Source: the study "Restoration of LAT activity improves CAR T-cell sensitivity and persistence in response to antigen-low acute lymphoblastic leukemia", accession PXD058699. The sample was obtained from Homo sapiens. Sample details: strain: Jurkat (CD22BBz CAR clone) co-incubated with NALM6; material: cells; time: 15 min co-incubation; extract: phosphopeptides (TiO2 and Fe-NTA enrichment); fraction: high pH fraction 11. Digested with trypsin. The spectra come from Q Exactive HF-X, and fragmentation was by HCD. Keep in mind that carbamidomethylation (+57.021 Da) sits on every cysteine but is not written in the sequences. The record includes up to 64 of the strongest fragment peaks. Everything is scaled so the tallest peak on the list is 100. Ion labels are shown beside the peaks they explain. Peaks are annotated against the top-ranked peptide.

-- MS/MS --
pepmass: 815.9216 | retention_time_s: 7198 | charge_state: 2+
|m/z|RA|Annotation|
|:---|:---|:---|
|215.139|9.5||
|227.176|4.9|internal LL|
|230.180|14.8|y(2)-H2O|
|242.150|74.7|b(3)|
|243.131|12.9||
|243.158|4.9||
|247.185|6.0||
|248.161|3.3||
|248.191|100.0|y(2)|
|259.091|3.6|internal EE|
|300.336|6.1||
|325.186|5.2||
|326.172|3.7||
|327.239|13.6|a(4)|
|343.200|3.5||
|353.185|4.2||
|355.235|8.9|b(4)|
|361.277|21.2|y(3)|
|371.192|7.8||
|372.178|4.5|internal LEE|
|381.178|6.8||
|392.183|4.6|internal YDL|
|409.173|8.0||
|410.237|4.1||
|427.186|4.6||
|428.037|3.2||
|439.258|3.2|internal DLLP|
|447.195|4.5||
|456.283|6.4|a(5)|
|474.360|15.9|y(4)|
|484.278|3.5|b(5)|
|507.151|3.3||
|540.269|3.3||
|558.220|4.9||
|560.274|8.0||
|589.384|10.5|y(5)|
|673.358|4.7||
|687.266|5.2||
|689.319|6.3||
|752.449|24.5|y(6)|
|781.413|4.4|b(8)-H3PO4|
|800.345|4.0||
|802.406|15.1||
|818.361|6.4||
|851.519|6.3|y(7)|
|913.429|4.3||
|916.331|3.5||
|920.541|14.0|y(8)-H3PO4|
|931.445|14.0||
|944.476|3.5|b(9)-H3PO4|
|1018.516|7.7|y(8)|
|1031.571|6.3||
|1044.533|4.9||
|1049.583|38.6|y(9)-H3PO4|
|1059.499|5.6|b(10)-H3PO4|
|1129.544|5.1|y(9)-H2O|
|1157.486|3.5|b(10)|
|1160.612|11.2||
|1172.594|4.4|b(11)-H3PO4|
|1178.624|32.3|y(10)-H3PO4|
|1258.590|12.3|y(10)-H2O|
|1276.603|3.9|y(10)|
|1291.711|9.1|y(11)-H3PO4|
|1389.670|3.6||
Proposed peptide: AGLLEES(+79.97)VYDLLPK(+4.03)
How sure: 99%
Alternative assignments: none in contention
Elemental formula: C71H112[2H]4N15O26P | Calculated mass: 1629.8205 Da | Share of listed intensity explained: 69% | Bonds covered: 10 of 13 | Residues the ladder does not order: A1-L3, P13-K14